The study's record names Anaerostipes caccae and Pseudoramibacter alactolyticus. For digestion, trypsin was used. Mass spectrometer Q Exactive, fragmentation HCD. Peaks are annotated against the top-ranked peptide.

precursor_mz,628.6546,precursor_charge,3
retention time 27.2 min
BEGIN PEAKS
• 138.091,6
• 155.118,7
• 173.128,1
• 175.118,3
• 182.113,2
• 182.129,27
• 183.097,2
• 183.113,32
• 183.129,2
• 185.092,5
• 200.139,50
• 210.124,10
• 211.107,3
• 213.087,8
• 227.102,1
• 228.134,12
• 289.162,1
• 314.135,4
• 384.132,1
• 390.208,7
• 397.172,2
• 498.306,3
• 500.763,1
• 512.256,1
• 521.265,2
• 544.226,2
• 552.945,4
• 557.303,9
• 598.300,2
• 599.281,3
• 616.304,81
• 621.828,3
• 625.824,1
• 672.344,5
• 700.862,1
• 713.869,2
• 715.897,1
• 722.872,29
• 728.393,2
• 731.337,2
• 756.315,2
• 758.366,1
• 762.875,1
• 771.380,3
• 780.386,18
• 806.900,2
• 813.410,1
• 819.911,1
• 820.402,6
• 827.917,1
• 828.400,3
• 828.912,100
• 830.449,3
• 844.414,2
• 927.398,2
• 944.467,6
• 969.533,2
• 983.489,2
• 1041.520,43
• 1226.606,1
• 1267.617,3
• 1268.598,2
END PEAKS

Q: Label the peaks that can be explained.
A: y1 = 175.118, internal PD-CO = 185.092, a2 = 200.139, b2-H2O = 210.124, b2-NH3 = 211.107, internal PD = 213.087, internal PE = 227.102, b2 = 228.134, y2 = 289.162, internal PDT = 314.135, y3 = 390.208, internal IRID = 498.306, y8^2 = 500.763, b9-NH3^2 = 512.256, internal PDTTE = 544.226, y14^3 = 552.945, y9^2 = 557.303, y5-H2O = 598.300, y5-NH3 = 599.281, y5 = 616.304, y10^2 = 621.828, b11-H2O^2 = 625.824, y11^2 = 672.344, y12-H2O^2 = 713.869, y12^2 = 722.872, y6 = 731.337, y13-H2O^2 = 771.380, y13^2 = 780.386, y14-H2O^2 = 819.911, y14-NH3^2 = 820.402, y14^2 = 828.912, y7 = 844.414, y8-NH3 = 983.489

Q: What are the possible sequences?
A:
1. QVPDTTEIRIDPETNR, probability 0.99